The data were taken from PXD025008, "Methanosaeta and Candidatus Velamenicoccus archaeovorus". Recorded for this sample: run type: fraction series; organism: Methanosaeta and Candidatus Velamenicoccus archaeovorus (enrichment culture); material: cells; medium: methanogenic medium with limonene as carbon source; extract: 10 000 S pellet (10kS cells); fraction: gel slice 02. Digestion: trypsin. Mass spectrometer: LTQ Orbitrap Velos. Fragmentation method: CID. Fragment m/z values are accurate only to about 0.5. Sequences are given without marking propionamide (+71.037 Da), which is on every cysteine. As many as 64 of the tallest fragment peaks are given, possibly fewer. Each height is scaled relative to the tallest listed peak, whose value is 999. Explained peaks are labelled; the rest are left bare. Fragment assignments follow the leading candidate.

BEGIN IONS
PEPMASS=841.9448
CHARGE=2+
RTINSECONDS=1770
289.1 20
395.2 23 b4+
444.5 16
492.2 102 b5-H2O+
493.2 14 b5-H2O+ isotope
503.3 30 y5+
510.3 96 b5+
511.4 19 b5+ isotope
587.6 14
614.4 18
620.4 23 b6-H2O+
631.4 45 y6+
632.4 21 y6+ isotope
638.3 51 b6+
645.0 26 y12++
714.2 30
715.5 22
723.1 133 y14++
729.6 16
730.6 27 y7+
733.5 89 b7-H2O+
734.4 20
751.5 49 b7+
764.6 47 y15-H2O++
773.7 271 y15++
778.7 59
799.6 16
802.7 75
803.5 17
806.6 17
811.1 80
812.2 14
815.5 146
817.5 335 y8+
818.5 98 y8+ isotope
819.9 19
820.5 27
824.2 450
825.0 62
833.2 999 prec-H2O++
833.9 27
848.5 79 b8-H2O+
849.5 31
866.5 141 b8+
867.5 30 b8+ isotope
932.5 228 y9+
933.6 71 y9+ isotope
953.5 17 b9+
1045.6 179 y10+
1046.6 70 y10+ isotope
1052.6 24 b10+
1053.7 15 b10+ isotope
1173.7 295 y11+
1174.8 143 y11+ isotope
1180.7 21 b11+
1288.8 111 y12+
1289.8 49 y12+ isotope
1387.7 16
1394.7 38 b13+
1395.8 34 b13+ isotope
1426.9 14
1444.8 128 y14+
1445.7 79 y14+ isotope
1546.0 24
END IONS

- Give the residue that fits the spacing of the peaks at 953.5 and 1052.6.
  Gap 99.1: valine (V), residue mass 99.1.

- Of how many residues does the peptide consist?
  It contains 16 residues.

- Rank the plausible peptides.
  HTGVDKLDSVQTIGGR (99%)

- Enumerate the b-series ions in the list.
  b4, b5, b6, b7, b8, b9, b10, b11 and b13.

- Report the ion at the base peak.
  m/z 833.2 is labelled prec-H2O++, which refers to the whole peptide after loss of water.